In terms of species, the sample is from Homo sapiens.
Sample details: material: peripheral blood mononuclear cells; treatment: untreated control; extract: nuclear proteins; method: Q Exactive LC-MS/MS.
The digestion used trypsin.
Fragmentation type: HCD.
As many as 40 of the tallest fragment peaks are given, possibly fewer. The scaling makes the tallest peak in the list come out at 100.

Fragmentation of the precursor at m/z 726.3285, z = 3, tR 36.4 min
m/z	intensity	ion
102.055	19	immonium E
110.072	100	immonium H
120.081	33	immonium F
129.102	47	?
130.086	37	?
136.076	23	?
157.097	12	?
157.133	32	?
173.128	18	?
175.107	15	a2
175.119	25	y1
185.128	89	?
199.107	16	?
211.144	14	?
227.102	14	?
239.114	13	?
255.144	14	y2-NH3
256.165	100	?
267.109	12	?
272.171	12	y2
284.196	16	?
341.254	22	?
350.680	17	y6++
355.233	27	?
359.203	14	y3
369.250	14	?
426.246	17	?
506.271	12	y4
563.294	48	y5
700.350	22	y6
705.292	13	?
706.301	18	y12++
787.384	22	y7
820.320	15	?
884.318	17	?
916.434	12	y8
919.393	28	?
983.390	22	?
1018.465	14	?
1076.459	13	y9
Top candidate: TTPEHTVSFTC[Carbamidomethyl]ESHGFSPR (0.99)
Mass error: -0.3 ppm
Share of listed intensity explained: 39%
Neutral mass: 2175.964 Da
Stretches of unproven order: T1-V7, S8-T10
Likely interfering peptide: IAALVVDNGSGM[Oxidation]C[Carbamidomethyl]K, 2+, precursor 725.85. Ions: 185.128 -> b2, 256.165 -> b3, 369.250 -> b4, 884.318 -> y8, 983.390 -> y9